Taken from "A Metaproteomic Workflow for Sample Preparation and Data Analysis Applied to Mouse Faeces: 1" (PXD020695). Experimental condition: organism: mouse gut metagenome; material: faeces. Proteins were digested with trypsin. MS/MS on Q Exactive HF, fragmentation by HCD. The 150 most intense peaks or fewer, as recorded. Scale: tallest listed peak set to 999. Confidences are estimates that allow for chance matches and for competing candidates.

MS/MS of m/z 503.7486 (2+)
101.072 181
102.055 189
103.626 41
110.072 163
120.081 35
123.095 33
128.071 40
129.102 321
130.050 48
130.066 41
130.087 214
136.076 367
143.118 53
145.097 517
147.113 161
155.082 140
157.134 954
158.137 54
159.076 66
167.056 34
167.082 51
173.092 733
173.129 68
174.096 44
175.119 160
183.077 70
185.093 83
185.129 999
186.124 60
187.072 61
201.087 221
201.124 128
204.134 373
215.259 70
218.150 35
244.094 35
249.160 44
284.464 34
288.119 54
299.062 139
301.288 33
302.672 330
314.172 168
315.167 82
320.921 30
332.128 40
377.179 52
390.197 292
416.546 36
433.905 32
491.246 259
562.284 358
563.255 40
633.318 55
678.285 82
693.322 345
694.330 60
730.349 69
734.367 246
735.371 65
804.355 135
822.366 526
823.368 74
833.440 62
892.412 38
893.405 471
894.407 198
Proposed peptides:
* IAEMATGEGK	almost certain, 99%
Molecular formula: C41H71N11O16S | Matched intensity: 73% | Bond coverage: 8 of 9 | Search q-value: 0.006 | Observed mass: 1005.483 Da
Peak assignments:
102.06: imm(E)
129.10: y1-H2O
130.09: y1-NH3
145.10: internal-AT-CO
147.11: y1
155.08: internal-AT-H2O
157.13: a2
158.14: a2 isotope
159.08: internal-TG
173.09: internal-AT
174.10: internal-AT isotope
183.08: internal-AE-H2O
185.13: b2
186.12: y2-H2O
187.07: internal-GE
201.09: internal-AE
204.13: y2
244.09: internal-GEG
288.12: internal-TGE
314.17: b3
315.17: y3-H2O
332.13: internal-AEM
390.20: y4
491.25: y5
562.28: y6
693.32: y7
694.33: y7 isotope
804.36: y8-H2O
822.37: y8
823.37: y8 isotope
893.41: y9
894.41: y9 isotope